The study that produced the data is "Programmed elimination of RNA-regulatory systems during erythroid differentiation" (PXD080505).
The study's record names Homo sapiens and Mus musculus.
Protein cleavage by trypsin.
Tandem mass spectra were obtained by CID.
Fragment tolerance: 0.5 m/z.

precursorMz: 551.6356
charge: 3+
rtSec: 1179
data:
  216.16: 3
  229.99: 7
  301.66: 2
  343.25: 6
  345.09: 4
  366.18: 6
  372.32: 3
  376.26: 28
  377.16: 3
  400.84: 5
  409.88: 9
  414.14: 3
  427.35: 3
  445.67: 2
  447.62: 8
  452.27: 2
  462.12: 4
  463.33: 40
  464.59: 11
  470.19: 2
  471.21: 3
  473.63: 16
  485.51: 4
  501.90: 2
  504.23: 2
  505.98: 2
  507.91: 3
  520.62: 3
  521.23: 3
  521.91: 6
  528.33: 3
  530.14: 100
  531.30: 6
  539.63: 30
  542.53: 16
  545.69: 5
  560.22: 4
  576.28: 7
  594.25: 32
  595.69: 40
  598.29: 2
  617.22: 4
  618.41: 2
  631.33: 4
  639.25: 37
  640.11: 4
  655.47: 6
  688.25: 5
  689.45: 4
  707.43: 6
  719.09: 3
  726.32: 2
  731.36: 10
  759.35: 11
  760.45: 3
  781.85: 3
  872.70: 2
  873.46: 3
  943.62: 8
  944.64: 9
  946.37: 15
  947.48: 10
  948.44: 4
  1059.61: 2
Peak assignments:
376.26 y1+
463.33 y2+
594.25 y3+
707.43 y4+
414.14 b2+
731.36 b5+
366.18 b5++
409.88 b6++
946.37 b7+
473.63 b7++
1059.61 b8+
530.14 b8++
595.69 b9++
639.25 b10++
576.28 y3-H2O+
464.59 b7-H2O++
377.16 y1+ iso1
947.48 b7+ iso1
Leading candidate: (tmt)-SPSTESQLMSK(tmt) (99%)
Modifications: a TMT 6/10/11-plex tag on the N-terminus and a TMT 6/10/11-plex tag on K11; Monoisotopic mass: 1651.8857 Da; Bond coverage: 7 of 10; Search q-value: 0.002; Measured neutral mass: 1651.885 Da